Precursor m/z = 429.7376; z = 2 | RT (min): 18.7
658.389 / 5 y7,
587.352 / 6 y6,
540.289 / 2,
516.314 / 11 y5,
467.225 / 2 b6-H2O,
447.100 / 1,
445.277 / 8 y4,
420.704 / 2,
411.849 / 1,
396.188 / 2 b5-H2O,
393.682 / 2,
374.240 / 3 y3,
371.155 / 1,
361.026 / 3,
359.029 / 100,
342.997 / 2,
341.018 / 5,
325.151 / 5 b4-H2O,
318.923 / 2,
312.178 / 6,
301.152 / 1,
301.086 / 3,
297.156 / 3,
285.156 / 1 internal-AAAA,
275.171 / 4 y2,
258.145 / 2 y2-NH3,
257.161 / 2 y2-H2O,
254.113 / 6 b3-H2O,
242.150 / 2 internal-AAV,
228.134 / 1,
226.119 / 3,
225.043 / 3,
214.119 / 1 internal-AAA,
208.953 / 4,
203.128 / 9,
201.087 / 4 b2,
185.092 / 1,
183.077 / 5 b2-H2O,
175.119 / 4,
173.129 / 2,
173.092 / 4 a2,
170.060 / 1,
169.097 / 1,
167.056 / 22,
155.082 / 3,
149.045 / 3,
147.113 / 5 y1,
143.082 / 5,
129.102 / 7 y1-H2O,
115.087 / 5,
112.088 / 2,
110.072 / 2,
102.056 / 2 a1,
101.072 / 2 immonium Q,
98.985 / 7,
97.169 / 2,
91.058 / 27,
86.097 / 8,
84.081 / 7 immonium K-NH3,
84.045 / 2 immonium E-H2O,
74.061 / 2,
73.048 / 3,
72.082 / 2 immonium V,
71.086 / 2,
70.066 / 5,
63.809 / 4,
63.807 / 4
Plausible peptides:
* EAAAAAVQK [99%]
Mods: none
Elemental formula: C36H63N11O13
Mass error: -0.0 ppm
Organism: Drosophila melanogaster

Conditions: The material is from Drosophila melanogaster. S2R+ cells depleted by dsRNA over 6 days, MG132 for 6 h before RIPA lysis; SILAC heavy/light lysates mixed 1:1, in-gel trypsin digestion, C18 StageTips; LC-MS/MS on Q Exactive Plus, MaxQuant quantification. Sample conditions: strain: S2R+; material: cells; genotype: control knockdown (lacZ dsRNA). The digestion used trypsin. Peptides were fragmented with HCD and the spectra were recorded on Q Exactive Plus.